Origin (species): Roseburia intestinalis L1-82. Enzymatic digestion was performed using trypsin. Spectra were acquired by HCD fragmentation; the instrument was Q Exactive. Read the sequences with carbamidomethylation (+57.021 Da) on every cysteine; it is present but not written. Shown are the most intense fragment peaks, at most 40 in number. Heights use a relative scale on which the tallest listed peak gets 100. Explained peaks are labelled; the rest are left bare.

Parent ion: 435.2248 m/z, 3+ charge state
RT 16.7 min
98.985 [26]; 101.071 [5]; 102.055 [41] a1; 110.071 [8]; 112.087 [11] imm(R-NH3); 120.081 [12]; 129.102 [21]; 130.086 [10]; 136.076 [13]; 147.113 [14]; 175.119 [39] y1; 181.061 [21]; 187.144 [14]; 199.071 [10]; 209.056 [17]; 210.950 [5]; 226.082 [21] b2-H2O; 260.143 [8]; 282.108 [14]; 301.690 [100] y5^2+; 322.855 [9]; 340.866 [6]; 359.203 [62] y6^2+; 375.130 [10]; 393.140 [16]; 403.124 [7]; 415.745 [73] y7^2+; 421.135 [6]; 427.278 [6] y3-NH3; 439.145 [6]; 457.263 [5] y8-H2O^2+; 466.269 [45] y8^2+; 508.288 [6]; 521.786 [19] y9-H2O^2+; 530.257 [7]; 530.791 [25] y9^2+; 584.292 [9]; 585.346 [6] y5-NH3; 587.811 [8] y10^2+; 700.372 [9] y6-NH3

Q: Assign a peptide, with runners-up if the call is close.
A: ENETLDSALRR - near certain

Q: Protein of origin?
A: Small ribosomal subunit protein bS21 (rpsU, C7G830), residues 8 to 18.